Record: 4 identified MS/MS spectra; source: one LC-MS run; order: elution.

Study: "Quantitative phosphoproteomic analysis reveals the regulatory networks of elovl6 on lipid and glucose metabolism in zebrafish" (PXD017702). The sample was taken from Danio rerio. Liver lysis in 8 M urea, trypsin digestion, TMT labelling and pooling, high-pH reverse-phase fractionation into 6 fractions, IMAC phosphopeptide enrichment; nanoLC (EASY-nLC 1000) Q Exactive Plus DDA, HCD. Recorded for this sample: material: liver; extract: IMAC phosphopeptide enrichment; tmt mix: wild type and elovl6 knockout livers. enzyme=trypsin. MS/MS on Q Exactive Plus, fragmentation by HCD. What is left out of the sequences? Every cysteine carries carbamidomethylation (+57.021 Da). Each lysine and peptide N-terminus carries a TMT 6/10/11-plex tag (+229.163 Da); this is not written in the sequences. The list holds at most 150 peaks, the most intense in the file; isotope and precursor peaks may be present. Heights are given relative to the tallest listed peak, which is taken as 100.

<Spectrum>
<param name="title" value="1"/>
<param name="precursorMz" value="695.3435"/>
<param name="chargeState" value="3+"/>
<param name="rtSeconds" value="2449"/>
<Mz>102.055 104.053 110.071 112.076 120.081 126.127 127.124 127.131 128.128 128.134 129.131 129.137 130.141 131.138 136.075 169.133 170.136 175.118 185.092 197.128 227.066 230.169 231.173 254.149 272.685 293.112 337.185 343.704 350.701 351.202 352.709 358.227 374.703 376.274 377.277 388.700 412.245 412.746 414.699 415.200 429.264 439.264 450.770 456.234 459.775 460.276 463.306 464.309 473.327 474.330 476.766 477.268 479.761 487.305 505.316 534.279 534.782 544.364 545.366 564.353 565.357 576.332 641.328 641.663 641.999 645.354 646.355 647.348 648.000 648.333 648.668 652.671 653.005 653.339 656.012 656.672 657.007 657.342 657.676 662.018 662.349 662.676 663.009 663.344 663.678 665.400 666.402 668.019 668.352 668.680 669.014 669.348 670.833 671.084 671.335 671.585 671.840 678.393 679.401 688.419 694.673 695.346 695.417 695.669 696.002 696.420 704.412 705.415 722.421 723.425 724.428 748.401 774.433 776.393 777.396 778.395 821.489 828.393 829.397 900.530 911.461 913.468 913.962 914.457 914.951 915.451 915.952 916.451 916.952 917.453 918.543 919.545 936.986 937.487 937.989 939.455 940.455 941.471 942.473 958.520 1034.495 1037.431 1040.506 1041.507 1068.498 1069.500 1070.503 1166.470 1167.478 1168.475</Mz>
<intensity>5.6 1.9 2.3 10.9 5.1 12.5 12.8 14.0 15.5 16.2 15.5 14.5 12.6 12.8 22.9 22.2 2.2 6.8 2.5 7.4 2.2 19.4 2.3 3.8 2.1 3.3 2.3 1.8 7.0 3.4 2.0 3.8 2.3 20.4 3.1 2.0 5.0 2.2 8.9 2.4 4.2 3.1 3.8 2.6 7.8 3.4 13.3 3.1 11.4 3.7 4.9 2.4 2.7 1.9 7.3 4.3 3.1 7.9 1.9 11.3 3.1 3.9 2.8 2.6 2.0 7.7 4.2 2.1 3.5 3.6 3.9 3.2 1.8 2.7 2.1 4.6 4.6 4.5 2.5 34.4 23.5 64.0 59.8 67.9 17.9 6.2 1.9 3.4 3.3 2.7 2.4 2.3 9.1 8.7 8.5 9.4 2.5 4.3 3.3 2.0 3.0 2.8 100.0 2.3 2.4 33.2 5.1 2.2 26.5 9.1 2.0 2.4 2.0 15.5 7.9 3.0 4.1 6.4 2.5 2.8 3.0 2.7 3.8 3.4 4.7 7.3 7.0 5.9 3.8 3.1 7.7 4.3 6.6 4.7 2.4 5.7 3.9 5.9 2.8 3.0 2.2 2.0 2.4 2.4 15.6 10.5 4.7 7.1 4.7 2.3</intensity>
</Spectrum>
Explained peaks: y1 +K = 376.27; y2 +S = 463.31; y3 +T = 564.35; y4 +T = 665.40; y5 +G = 722.42; y6 +V = 821.49; y7 +P = 918.54; y7 2+ = 459.78; b1 +Q = 358.23; b2 +A = 429.26; b3 +F = 576.33; b6 +S(ph)MY = 1037.43; b7 +E = 1166.47; y5-H2O = 704.41; y5-H2O 2+ = 352.71; y7-H2O = 900.53; y7-H2O 2+ = 450.77; b4-H3PO4 = 645.35; b5-H3PO4 = 776.39; b6-H3PO4 = 939.46; b7-H3PO4 = 1068.50; parent-H3PO4 3+ = 662.68; parent 3+ = 695.35; internal PV-CO = 169.13; internal PV = 197.13; internal PVG = 254.15; internal YE = 293.11; immonium E = 102.06; immonium M = 104.05; immonium F = 120.08; immonium Y = 136.08; whole tag = 230.17; tag reporter = 126.13; tag reporter = 127.12; tag reporter = 127.13; tag reporter = 128.13; tag reporter = 128.13; tag reporter = 129.13; tag reporter = 129.14; tag reporter = 130.14; tag reporter = 131.14; internal PV-CO M+1 = 170.14; whole tag M+1 = 231.17; y1 M+1 = 377.28; y7 2+ M+1 = 460.28; y2 M+1 = 464.31; y3 M+1 = 565.36; b4-H3PO4 M+1 = 646.36; parent-H3PO4 3+ M+1 = 663.01; parent-H3PO4 3+ M+2 = 663.34; parent-H3PO4 3+ M+3 = 663.68; y4 M+1 = 666.40; y5-H2O M+1 = 705.42; y5 M+1 = 723.43; y5 M+2 = 724.43; b5-H3PO4 M+1 = 777.40; b5-H3PO4 M+2 = 778.40; y7 M+1 = 919.55; b6-H3PO4 M+1 = 940.46; b7-H3PO4 M+1 = 1069.50; b7-H3PO4 M+2 = 1070.50; b7 M+1 = 1167.48; b7 M+2 = 1168.48
Possible identities:
1) QAFS(ph)MYEPVGTTSK	0.99

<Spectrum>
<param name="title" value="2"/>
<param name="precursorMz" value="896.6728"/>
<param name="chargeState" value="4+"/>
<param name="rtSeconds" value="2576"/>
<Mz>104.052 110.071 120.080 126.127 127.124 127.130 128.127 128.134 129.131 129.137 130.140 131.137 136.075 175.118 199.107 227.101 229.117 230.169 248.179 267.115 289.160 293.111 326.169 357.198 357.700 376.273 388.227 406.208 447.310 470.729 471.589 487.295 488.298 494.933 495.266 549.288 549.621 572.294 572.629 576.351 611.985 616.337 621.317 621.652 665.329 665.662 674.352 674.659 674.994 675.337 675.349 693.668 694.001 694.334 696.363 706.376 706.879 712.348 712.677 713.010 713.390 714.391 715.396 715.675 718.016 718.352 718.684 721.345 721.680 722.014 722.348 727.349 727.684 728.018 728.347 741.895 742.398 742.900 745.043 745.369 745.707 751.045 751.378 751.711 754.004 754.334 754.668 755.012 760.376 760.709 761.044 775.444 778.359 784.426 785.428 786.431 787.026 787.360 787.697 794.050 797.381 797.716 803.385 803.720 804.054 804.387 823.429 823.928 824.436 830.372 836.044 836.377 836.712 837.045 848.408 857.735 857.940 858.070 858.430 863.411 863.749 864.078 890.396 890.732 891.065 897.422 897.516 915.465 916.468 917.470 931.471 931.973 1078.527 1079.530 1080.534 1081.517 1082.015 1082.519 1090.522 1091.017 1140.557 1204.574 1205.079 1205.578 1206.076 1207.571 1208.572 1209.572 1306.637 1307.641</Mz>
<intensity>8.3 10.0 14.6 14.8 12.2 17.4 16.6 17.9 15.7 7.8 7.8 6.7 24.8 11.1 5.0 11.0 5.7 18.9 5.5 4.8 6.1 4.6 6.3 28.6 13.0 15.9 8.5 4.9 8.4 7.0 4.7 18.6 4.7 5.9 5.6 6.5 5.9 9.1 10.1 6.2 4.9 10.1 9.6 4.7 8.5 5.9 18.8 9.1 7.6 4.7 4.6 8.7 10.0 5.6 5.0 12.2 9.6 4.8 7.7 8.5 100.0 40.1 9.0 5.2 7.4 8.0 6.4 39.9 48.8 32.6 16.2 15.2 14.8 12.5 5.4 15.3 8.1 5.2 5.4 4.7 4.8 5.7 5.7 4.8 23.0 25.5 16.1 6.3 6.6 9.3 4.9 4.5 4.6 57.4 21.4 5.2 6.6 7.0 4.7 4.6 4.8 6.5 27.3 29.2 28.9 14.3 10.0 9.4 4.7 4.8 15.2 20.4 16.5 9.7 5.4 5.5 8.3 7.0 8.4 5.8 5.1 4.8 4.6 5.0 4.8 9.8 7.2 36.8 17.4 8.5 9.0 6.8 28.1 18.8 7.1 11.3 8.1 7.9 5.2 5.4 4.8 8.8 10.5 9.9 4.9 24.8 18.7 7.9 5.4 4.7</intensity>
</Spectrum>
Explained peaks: y1 +R = 175.12; y2 +N = 289.16; y3 +V = 388.23; y4 +V = 487.30; y5 +E = 616.34; y6 +P = 713.39; y6 2+ = 357.20; y7 +A = 784.43; y8 +M = 915.47; y9 +Y = 1078.53; y10 +E = 1207.57; y11 +V = 1306.64; b4 = 674.35; b5 2+ +H = 406.21; b6 2+ +E = 470.73; b8 2+ +NK = 706.38; b9 2+ +A = 741.90; b9 3+ = 494.93; b10 2+ +Y = 823.43; b10 3+ = 549.29; b17 3+ = 836.04; b18 3+ +Y = 890.40; y6-NH3 = 696.36; b11-H3PO4 2+ = 857.94; b12-H3PO4 2+ = 931.47; b15-H3PO4 2+ = 1090.52; b17-H3PO4 2+ = 1204.57; internal PE-CO = 199.11; internal PE = 227.10; internal ID = 229.12; internal EY = 293.11; internal PEV = 326.17; immonium M = 104.05; immonium H = 110.07; immonium F = 120.08; immonium Y = 136.08; whole tag = 230.17; tag reporter = 126.13; tag reporter = 127.12; tag reporter = 127.13; tag reporter = 128.13; tag reporter = 128.13; tag reporter = 129.13; tag reporter = 129.14; tag reporter = 130.14; tag reporter = 131.14; y6 2+ M+1 = 357.70; y4 M+1 = 488.30; b9 3+ M+1 = 495.27; b10 3+ M+1 = 549.62; b8 2+ M+1 = 706.88; y6 M+1 = 714.39; y6 M+2 = 715.40; b9 2+ M+1 = 742.40; b9 2+ M+2 = 742.90; y7 M+1 = 785.43; y7 M+2 = 786.43; b10 2+ M+1 = 823.93; b10 2+ M+2 = 824.44; b17 3+ M+1 = 836.38; b17 3+ M+2 = 836.71; b17 3+ M+3 = 837.05; b18 3+ M+1 = 890.73; b18 3+ M+2 = 891.07; y8 M+1 = 916.47; y8 M+2 = 917.47; b12-H3PO4 2+ M+1 = 931.97; y9 M+1 = 1079.53; y9 M+2 = 1080.53; b15-H3PO4 2+ M+1 = 1091.02; b17-H3PO4 2+ M+1 = 1205.08; b17-H3PO4 2+ M+2 = 1205.58; b17-H3PO4 2+ M+3 = 1206.08; y10 M+1 = 1208.57; y10 M+2 = 1209.57; y11 M+1 = 1307.64
Possible identities:
1) ESIDHENKAYS(ph)FCGTVEYMAPEVVNR	0.98

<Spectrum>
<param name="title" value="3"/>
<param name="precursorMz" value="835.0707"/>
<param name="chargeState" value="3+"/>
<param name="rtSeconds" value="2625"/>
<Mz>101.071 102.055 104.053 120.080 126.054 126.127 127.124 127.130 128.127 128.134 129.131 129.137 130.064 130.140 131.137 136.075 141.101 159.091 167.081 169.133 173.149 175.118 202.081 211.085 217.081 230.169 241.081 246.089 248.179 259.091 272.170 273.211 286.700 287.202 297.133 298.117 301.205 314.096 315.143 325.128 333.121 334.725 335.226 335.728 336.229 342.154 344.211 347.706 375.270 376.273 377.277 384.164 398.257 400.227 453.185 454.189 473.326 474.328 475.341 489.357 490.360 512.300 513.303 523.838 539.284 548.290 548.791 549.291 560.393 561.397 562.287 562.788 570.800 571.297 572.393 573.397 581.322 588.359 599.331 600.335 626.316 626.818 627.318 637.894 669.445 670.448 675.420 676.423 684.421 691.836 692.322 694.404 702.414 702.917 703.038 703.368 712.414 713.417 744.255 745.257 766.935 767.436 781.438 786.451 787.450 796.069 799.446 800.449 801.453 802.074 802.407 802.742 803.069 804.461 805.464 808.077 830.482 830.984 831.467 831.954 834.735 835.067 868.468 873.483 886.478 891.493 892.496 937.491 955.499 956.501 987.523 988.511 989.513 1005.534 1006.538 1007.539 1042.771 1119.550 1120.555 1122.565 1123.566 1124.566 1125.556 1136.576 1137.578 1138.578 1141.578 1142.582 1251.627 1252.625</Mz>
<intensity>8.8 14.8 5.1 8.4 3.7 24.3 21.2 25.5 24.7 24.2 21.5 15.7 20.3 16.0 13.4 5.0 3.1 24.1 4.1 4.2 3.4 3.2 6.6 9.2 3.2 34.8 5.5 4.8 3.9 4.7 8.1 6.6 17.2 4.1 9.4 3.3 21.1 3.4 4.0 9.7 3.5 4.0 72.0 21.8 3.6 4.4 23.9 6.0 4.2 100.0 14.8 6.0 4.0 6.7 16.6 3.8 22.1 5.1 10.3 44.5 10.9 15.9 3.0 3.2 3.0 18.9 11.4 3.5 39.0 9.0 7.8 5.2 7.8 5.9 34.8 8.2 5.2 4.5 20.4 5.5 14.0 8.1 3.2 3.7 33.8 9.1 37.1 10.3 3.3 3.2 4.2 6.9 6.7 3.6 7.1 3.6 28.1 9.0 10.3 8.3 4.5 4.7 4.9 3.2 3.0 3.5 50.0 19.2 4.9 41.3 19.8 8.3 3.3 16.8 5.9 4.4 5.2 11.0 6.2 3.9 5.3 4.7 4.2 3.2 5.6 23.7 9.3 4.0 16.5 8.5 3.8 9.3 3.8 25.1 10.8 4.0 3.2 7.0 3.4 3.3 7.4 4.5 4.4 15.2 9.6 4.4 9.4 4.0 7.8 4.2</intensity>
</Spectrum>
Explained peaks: y1 +K = 376.27; y2 +L = 489.36; y3 +A = 560.39; y4 +D = 675.42; y5 +E = 804.46; y6 +S = 891.49; y7 +N = 1005.53; y8 +M = 1136.58; b1 +N = 344.21; b3 +PA = 512.30; b4 +S = 599.33; b5 +L = 712.41; b6 +S = 799.45; b7 +S = 886.48; y5-H2O = 786.45; y6-H2O = 873.48; y7-H2O = 987.52; y7-NH3 = 988.51; y8-NH3 = 1119.55; b4-H2O = 581.32; b5-H2O = 694.40; b6-H2O = 781.44; b7-H2O = 868.47; b8-H3PO4 = 955.50; b9-H3PO4 = 1141.58; a5 = 684.42; parent 3+ = 835.07; internal NS = 202.08; internal SE = 217.08; internal MN = 246.09; internal WQ = 315.14; internal MNS = 333.12; immonium Q = 101.07; immonium E = 102.06; immonium M = 104.05; immonium W = 159.09; whole tag = 230.17; tag reporter = 126.13; tag reporter = 127.12; tag reporter = 127.13; tag reporter = 128.13; tag reporter = 128.13; tag reporter = 129.13; tag reporter = 129.14; tag reporter = 130.14; tag reporter = 131.14; y1 M+1 = 377.28; y2 M+1 = 490.36; b3 M+1 = 513.30; y3 M+1 = 561.40; b4 M+1 = 600.34; y4 M+1 = 676.42; b5 M+1 = 713.42; y5-H2O M+1 = 787.45; b6 M+1 = 800.45; b6 M+2 = 801.45; y5 M+1 = 805.46; y6 M+1 = 892.50; b8-H3PO4 M+1 = 956.50; y7-NH3 M+1 = 989.51; y7 M+1 = 1006.54; y7 M+2 = 1007.54; y8-NH3 M+1 = 1120.56; y8 M+1 = 1137.58; y8 M+2 = 1138.58; b9-H3PO4 M+1 = 1142.58
Possible identities:
1) NPASLSSS(ph)WQMNSEDALK	0.98

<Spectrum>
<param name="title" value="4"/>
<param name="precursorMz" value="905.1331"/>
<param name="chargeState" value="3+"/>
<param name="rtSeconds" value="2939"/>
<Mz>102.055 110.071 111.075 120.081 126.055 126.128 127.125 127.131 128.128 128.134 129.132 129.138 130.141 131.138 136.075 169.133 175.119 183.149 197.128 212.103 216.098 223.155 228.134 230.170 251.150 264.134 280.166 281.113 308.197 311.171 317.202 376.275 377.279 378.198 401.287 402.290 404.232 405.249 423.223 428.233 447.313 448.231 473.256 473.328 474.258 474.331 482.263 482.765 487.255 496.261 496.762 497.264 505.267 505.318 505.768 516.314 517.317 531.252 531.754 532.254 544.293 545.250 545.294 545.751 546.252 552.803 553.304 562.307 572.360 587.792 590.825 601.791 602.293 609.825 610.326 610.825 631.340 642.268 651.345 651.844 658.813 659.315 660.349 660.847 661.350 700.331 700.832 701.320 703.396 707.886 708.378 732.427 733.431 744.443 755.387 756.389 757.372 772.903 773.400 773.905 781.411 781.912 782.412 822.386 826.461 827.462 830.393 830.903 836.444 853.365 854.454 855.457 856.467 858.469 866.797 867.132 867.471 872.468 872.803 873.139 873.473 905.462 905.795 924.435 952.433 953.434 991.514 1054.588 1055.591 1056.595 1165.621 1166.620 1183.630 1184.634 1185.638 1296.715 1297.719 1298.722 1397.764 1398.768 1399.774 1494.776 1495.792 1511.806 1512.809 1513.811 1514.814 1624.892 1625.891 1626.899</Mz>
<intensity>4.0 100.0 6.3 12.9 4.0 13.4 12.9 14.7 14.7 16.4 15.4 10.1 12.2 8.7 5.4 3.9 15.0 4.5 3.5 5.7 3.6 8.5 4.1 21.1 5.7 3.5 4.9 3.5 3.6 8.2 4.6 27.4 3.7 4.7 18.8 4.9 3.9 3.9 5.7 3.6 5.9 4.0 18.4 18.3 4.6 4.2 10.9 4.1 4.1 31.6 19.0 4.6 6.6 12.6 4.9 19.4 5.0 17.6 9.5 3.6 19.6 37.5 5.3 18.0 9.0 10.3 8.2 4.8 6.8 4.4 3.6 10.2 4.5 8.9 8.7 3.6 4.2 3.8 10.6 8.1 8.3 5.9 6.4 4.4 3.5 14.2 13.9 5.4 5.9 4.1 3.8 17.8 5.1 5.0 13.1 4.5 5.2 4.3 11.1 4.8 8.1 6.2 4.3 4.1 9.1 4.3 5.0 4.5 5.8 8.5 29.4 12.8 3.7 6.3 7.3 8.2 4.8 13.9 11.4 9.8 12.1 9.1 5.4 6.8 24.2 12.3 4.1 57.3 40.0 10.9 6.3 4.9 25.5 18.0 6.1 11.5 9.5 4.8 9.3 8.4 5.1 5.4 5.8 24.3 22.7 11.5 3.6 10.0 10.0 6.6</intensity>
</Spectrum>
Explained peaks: y1 +R = 175.12; y3 +LI = 401.29; y4 +D = 516.31; y5 +D = 631.34; y7 +NI = 858.47; y9 +PV = 1054.59; y10 +E = 1183.63; y11 +I = 1296.72; y12 +T = 1397.76; y13 +N = 1511.81; y14 +I = 1624.89; b1 +S = 317.20; b2 +S = 404.23; b4 +S(ph)A = 642.27; b6 +PN = 853.37; b7 +V = 952.43; b8 2+ +H = 545.25; b9 2+ +I = 601.79; b10 2+ +N = 658.81; b13 2+ +TIE = 830.39; y10-H2O = 1165.62; y13-NH3 = 1494.78; b3-H3PO4 = 473.26; b4-H3PO4 = 544.29; b6-H3PO4 = 755.39; b7-H3PO4 = 854.45; b8-H3PO4 = 991.51; b8-H3PO4 2+ = 496.26; b9-H3PO4 2+ = 552.80; b10-H3PO4 2+ = 609.83; b11-H3PO4 2+ = 660.35; b11-H2O 2+ = 700.33; b12-NH3 2+ = 757.37; b13-H3PO4 2+ = 781.41; a7 = 924.44; parent-H3PO4 3+ = 872.47; internal PV-CO = 169.13; internal PV = 197.13; internal PN = 212.10; internal NT = 216.10; internal HI-CO = 223.16; internal IN = 228.13; internal HI = 251.15; internal PNV = 311.17; internal PNVH = 448.23; immonium E = 102.06; immonium H = 110.07; whole tag = 230.17; tag reporter = 126.13; tag reporter = 127.13; tag reporter = 127.13; tag reporter = 128.13; tag reporter = 128.13; tag reporter = 129.13; tag reporter = 129.14; tag reporter = 130.14; tag reporter = 131.14; immonium H M+1 = 111.08; y3 M+1 = 402.29; b3-H3PO4 M+1 = 474.26; b8-H3PO4 2+ M+1 = 496.76; b8-H3PO4 2+ M+2 = 497.26; y4 M+1 = 517.32; b4-H3PO4 M+1 = 545.29; b8 2+ M+1 = 545.75; b8 2+ M+2 = 546.25; b9-H3PO4 2+ M+1 = 553.30; b9 2+ M+1 = 602.29; b10-H3PO4 2+ M+1 = 610.33; b10-H3PO4 2+ M+2 = 610.83; b10 2+ M+1 = 659.32; b11-H3PO4 2+ M+1 = 660.85; b11-H3PO4 2+ M+2 = 661.35; b11-H2O 2+ M+1 = 700.83; b6-H3PO4 M+1 = 756.39; b13-H3PO4 2+ M+1 = 781.91; b13-H3PO4 2+ M+2 = 782.41; b7-H3PO4 M+1 = 855.46; b7-H3PO4 M+2 = 856.47; parent-H3PO4 3+ M+1 = 872.80; parent-H3PO4 3+ M+2 = 873.14; parent-H3PO4 3+ M+3 = 873.47; b7 M+1 = 953.43; y9 M+1 = 1055.59; y9 M+2 = 1056.60; y10-H2O M+1 = 1166.62; y10 M+1 = 1184.63; y10 M+2 = 1185.64; y11 M+1 = 1297.72; y11 M+2 = 1298.72; y12 M+1 = 1398.77; y12 M+2 = 1399.77; y13-NH3 M+1 = 1495.79; y13 M+1 = 1512.81; y13 M+2 = 1513.81; y13 M+3 = 1514.81; y14 M+1 = 1625.89; y14 M+2 = 1626.90
Possible identities:
1) SSS(ph)APNVHINTIEPVNIDDLIR	0.95